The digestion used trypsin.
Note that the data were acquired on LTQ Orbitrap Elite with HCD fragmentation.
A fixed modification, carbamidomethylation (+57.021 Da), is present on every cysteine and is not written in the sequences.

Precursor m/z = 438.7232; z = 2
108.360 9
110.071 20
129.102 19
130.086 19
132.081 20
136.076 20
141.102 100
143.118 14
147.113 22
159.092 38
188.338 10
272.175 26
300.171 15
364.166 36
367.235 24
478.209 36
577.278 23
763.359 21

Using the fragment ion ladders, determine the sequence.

With a charge of 2+, the precursor at m/z 438.7232 amounts to 875.432 Da as a neutral molecule.

y series, C-terminal residue first, counted from water plus a proton (19.018):
y1 147.113: +128.095 = K
y3 364.166: +217.053 = tentatively C(+57.02) + G, order unknown
y4 478.209: +114.043 = N
y5 577.278: +99.069 = V
y6 763.359: +186.081 = W
Gap between the last y ion and the whole peptide (MH+): 113.08 = L/I

Putting the steps together: LWVN[217.053 Da]K. This is not a full sequence. L = Leu or Ile.

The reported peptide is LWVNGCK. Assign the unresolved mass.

217.053: GC[+57.0215], 217.052 by calculation
Calculated mass 875.432 Da; observed 875.432 Da.

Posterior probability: 0.99
Peaks accounted for:
* 129.102 = y1-H2O
* 130.086 = y1-NH3
* 147.113 = y1
* 159.092 = immonium W
* 272.175 = a2
* 300.171 = b2
* 364.166 = y3
* 478.209 = y4
* 577.278 = y5
* 763.359 = y6